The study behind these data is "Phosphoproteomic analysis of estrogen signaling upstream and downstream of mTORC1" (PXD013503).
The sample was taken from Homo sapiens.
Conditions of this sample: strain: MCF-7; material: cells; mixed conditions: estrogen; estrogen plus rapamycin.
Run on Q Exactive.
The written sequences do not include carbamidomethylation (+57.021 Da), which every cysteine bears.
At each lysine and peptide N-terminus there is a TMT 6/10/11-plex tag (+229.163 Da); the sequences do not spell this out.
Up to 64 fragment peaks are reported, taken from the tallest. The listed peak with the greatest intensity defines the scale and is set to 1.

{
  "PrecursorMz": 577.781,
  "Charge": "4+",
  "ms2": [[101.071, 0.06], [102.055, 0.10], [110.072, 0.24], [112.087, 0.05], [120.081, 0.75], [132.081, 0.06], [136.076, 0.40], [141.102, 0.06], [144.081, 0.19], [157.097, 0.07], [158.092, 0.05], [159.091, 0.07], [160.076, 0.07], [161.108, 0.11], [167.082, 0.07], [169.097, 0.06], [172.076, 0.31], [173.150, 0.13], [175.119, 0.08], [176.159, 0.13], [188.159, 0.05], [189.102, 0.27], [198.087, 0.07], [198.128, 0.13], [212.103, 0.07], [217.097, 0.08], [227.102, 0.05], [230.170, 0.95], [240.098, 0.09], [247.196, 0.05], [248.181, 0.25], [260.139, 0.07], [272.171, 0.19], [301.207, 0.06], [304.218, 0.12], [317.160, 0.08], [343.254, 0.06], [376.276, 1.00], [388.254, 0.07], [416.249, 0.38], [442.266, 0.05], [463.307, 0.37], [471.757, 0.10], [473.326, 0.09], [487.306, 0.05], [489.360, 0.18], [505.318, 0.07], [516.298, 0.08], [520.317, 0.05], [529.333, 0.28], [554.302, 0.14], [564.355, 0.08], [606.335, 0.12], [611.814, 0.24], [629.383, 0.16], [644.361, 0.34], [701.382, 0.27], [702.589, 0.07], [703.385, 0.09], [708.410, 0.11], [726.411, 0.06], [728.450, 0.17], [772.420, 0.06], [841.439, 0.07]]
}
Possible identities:
- WLDGAS[+79.9663]FDNERGSTSK (confidence 99%)
PTMs: phosphorylation on S6 | Formula: C91[13C]8H153N24[15N]2O35P | Explained intensity: 51% | Cleavages seen: 11 of 15 | Protein match: E3 ubiquitin-protein ligase UBR5 (UBR5, O95071) | Location: 322-337 | Organism: Homo sapiens | Observed mass: 2307.095 Da | Order not fixed by the main ion series: S6-F7, N9-R11, G12-S13
Peak assignments:
ion	m/z
imm E	102.055
imm R-NH3	112.087
imm F	120.081
imm W	159.091
tag ion	230.170
y1+	376.276
a1+	388.254
b1+	416.249
y2+	463.307
b2+	529.333
y8++	554.302
y3+	564.355
y9++	611.814
b3+	644.361
b4+	701.382
y5+	708.410
b5+	772.420
b6-H3PO4+	841.439